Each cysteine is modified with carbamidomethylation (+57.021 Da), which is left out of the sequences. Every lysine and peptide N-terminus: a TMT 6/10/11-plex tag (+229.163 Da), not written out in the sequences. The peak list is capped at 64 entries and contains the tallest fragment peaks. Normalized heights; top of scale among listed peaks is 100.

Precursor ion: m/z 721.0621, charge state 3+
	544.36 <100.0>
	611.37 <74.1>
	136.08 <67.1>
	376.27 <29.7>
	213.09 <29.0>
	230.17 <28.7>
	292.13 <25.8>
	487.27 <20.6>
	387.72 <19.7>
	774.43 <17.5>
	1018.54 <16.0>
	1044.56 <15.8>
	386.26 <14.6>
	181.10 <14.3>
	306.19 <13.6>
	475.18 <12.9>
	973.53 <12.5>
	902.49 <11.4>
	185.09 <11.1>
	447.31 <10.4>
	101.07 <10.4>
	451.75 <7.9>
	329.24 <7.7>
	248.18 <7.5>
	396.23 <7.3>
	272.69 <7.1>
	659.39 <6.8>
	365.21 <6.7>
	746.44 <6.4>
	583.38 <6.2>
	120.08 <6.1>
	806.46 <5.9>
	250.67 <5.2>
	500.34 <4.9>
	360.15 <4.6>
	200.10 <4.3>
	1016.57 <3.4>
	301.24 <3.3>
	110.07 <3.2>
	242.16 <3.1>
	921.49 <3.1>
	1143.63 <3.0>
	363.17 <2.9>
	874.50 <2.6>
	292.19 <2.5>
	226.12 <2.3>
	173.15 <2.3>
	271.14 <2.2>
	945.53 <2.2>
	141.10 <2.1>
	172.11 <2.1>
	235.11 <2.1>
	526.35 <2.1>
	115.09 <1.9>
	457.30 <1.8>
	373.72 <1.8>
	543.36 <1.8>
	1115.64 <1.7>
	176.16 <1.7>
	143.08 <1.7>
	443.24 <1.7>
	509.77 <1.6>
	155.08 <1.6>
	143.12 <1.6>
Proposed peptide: VGPQYQAAVPDFDPAK
How sure: 0.99
Mods: only the fixed ones
Chemical formula: C94[13C]8H155N21[15N]2O28
Monoisotopic mass: 2160.1621 Da
Mass error: +1.1 ppm
Bond coverage: 14 of 15
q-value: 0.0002
From protein: REST corepressor 1 (Rcor1, Q8CFE3)
Species: Mus musculus
Stretches of unproven order: P3-Q4
What each peak is:
mz,ion
101.07,imm Q
115.09,internal AA-CO
120.08,imm F
136.08,imm Y
143.08,internal AA
155.08,internal GP
172.11,internal QA-CO
185.09,internal PD-CO
200.10,internal QA
213.09,internal PD
226.12,internal PQ
230.17,tag ion
271.14,internal QAA
272.69,y(3) 2+
292.13,internal QY
301.24,a(1)
329.24,b(1)
360.15,internal PDF
363.17,internal YQA
376.27,y(1)
386.26,b(2)
447.31,y(2)
475.18,internal PDFD
509.77,y(7) 2+
526.35,y(3)-H2O
544.36,y(3)
583.38,a(4)
611.37,b(4)
659.39,y(4)
746.44,a(5)
774.43,b(5)
806.46,y(5)
874.50,a(6)
902.49,b(6)
921.49,y(6)
945.53,a(7)
973.53,b(7)
1016.57,a(8)
1018.54,y(7)
1044.56,b(8)
1115.64,a(9)
1143.63,b(9)

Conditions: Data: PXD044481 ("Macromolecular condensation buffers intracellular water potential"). The sample was prepared from Mus musculus. Sample details: material: primary lung fibroblasts; tmt channels: control, hypoosmotic, hyperosmotic, low temperature, high temperature (duplicates) mixed in one run. The proteins underwent trypsin digestion. How were the spectra acquired? On Q Exactive, using HCD.